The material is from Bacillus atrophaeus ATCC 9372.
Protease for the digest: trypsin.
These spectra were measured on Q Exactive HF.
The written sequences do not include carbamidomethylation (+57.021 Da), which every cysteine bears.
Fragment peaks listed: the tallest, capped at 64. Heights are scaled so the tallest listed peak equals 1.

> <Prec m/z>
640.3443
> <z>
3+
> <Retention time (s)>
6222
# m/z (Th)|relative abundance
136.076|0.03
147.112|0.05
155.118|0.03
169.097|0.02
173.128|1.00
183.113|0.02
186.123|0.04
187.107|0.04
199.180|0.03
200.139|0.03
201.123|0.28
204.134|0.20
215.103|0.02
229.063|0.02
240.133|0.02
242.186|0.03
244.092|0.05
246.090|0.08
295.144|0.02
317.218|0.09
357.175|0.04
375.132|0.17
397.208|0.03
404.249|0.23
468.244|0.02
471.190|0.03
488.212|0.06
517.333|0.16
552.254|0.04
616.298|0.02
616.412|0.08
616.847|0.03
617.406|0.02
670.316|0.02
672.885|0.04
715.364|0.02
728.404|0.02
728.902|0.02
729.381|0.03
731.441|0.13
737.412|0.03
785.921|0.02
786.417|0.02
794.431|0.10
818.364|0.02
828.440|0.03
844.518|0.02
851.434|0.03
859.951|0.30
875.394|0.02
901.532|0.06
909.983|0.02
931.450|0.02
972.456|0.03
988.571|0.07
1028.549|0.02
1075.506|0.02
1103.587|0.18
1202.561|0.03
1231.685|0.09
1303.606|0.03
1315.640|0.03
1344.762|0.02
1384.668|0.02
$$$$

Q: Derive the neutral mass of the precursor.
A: 1918.011 Da, found by subtracting 1.00728 from the m/z and multiplying the difference by 3.

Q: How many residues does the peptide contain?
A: A total of 18 residues.

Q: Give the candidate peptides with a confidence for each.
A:
1. TVMNELKDSGLDVISIGK (0.99)

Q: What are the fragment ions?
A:
ion	m/z
y1	147.112
a2	173.128
b2-18	183.113
y2-18	186.123
y2-17	187.107
b2	201.123
y2	204.134
DV internal	215.103
LK internal	242.186
NE internal	244.092
MN internal	246.090
y3	317.218
NEL internal	357.175
MNE internal	375.132
y4	404.249
y5	517.333
b6-18	670.316
y13^2	672.885
y14-18^2	728.404
y14-17^2	728.902
y14^2	737.412
y15-17^2	785.921
y15-17^2 isotope	786.417
y15^2	794.431
y8	844.518
y16-17^2	851.434
y16^2	859.951
y9	901.532
b8	931.450
y10	988.571
b10	1075.506
y11	1103.587
y12	1231.685
b12	1303.606
y13	1344.762
b13-18	1384.668

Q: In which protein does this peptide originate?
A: Phosphopentomutase (deoB, A0ABN3ZCT4), residues 225 to 242.

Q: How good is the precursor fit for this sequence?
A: Theory gives m/z 640.3433; the error is then +1.5 ppm.

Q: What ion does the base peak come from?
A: m/z 173.128 = a2; the first 2 residues (TV), charge 1+, minus CO.